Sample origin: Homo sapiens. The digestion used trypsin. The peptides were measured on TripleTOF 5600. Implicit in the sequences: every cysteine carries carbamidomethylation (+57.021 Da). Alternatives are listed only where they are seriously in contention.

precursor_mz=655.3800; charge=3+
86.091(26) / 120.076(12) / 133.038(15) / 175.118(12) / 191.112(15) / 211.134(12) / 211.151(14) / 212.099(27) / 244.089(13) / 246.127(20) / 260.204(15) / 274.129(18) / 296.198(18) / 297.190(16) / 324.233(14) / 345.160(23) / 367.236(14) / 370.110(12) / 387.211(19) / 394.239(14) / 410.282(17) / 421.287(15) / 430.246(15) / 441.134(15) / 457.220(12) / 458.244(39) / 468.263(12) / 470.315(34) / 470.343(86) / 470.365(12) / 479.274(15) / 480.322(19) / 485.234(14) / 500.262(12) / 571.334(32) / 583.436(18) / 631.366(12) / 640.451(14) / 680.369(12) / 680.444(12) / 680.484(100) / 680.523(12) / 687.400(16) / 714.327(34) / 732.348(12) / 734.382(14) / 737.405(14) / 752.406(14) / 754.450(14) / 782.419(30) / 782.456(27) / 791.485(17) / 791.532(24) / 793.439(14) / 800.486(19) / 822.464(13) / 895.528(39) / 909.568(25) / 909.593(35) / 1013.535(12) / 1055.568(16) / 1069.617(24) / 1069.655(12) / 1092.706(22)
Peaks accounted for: 680.484 [y6]; 470.343 [y4]; 895.528 [b8]; 458.244 [b4]; 714.327 [internal PNICTQ]; 571.334 [b5]; 782.419 [b7]; 909.568 [y8]; 1069.617 [y9]; 345.160 [internal ALC]; 387.211 [internal LCL]; 1055.568 [b9]; 260.204 [y2]; 421.287 [internal PIPL]; 324.233 [internal IPL]
Top hit: IALCLPNICTQPIPLLK (confidence 0.90)
PTMs: only the fixed ones
Formula: C89H154N22O23S2
Mass error: +9.3 ppm
Cleavages seen: 8 of 16
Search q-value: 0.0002
Organism: Homo sapiens
Residues whose order the peaks leave open: I1-C4, P6-N7, T10-Q11, P12-I13, P14-L15, L16-K17